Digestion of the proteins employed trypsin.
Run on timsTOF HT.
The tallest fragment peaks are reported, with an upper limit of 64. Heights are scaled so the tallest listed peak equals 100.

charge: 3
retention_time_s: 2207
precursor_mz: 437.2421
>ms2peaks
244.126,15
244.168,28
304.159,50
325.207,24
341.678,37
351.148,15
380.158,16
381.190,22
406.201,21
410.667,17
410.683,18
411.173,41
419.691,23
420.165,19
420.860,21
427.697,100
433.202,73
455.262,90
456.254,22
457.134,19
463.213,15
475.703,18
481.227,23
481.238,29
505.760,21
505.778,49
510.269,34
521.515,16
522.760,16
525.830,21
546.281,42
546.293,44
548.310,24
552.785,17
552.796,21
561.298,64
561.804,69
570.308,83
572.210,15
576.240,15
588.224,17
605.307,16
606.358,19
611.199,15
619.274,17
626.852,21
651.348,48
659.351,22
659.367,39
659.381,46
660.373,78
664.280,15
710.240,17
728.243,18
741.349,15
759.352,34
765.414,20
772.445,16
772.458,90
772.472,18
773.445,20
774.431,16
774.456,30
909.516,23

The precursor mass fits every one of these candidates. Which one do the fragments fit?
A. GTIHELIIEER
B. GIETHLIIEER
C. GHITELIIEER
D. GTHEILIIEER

It is B, GIETHLIIEER.

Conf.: 0.99
Matched peaks: 304.159 -> y(2) | 433.202 -> y(3) | 455.262 -> y(7)++ | 481.238 -> int IETH | 505.778 -> y(8)++ | 546.293 -> y(4) | 561.298 -> y(9)-H2O++ | 561.804 -> y(9)-H2O++ iso1 | 570.308 -> y(9)++ | 626.852 -> y(10)++ | 651.348 -> b(6) | 659.367 -> y(5) | 772.458 -> y(6) | 909.516 -> y(7)